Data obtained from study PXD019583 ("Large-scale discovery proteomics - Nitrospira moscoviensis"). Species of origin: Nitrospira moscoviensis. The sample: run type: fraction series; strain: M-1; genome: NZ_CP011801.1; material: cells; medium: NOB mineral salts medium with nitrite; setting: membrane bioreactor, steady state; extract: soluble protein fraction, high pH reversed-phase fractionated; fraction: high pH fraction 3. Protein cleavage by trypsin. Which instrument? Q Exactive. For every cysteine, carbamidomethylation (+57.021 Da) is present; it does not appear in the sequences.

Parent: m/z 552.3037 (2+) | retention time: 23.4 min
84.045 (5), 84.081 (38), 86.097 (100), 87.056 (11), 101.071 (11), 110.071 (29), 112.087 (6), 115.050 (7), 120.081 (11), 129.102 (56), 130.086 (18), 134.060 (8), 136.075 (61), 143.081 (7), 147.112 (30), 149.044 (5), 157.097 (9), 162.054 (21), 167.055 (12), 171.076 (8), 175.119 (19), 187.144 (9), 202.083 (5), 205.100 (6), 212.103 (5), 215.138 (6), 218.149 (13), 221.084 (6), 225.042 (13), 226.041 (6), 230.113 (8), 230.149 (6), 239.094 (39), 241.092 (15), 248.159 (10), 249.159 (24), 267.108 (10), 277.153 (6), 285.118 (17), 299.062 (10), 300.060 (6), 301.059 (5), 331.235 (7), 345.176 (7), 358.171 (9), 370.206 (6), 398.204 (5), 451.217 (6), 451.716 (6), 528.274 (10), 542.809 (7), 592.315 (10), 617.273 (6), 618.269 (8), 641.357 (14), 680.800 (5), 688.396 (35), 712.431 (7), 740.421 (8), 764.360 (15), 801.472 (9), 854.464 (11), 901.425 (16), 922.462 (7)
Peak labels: 84.045 imm. Q-NH3, 84.081 imm. K-NH3, 86.097 imm. L/I, 87.056 a2, 101.071 imm. Q, 115.050 b2, 129.102 y1-H2O, 130.086 y1-NH3, 147.112 y1, 202.083 b3, 218.149 y2, 285.118 b4-H2O, 331.235 y3, 358.171 int. TQQ, 370.206 int. QQL, 398.204 b5-H2O, 688.396 y6, 801.472 y7
Rank 1: GGSTITQQLAK 0.99
Monoisotopic mass: 1102.5982 Da | Error: -4.9 ppm | Intensity explained: 42% | Cleavages seen: 7 of 10 | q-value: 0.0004 | Measured neutral mass: 1102.593 Da | Order taken from the database: T6-Q8